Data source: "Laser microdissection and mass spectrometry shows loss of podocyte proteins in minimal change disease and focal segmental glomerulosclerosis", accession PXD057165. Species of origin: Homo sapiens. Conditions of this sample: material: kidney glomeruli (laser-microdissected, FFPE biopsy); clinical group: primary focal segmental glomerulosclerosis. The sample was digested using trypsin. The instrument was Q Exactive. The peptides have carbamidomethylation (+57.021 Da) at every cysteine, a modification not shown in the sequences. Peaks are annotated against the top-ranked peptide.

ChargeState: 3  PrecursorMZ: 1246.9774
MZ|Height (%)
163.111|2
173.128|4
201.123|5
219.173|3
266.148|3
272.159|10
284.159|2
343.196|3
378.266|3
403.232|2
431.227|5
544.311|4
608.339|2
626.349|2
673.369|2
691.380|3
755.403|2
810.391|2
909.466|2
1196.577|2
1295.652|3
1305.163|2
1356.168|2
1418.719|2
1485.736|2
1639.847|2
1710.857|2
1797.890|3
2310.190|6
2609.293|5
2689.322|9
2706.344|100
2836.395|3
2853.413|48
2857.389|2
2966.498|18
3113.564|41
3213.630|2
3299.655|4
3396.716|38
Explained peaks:
810.391: y6
1196.577: y9
1295.652: y10
1710.857: y15
1797.890: y16
2310.190: y20
2609.293: y23
2706.344: y24
2853.413: y25
2966.498: y26
3113.564: y27
3299.655: y29
3396.716: y30
201.123: b2
272.159: b3
343.196: b4
626.349: b7
2689.322: y24-17
2836.395: y25-17
608.339: b7-18
755.403: b8-18
173.128: a2
266.148: internal-PSV-18
284.159: internal-PSV
431.227: internal-PSVF
544.311: internal-PSVFI
691.380: internal-PSVFIF
Best candidate: TVAAPSVFIFPPSDEQLK[+14.0157]SGTASVVCLLNNFYPR
Estimated probability: 25%
Other possibilities: TVAAPSVFIFPPSDE[+14.0157]QLKSGTASVVCLLNNFYPR [10%]; something else [65%]
Precursor neutral mass: 3737.910 Da